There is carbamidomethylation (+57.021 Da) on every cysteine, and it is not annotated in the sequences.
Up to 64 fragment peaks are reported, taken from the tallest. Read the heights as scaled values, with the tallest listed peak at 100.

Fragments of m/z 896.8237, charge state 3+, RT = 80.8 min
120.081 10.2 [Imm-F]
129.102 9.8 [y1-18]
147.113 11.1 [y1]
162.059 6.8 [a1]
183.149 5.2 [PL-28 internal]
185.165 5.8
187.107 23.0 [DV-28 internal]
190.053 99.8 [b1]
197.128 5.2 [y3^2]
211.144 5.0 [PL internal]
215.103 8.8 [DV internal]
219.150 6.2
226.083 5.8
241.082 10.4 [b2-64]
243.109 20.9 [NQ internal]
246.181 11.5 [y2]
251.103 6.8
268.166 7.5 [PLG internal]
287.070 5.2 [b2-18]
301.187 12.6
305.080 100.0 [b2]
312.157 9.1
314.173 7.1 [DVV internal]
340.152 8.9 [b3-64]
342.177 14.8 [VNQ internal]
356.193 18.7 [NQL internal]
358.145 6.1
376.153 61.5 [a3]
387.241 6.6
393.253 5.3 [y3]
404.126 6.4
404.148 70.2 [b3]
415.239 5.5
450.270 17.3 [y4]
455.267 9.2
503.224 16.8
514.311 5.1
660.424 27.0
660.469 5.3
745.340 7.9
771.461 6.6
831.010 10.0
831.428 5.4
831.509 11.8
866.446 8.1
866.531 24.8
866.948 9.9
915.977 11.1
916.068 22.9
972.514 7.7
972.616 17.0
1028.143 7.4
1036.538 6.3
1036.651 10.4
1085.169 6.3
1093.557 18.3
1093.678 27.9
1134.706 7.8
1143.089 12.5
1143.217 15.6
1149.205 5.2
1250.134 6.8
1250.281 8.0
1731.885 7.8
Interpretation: [+42.0106]-M[+15.9949]DVVNQLVAGGQFRVVKEPLGFVK, probability 90%
PTMs: acetylation on the N-terminus and oxidation on M1; Monoisotopic mass: 2687.4469 Da; Mass error: +0.9 ppm; Backbone bonds with an ion: 7 of 23; Protein match: Synaptophysin (SYP, P08247); Protein positions: 7-30; Taxon: Homo sapiens; Order not fixed by the main ion series: V4-L20

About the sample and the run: Biological source: Homo sapiens. Conditions of this sample: clinical group: histologically normal; time: adult; material: frontal cortex; extract: basic reversed-phase peptide fractionation; method: basic reversed-phase fractionation, LTQ Orbitrap Elite; fraction: 20. Fragmentation = HCD.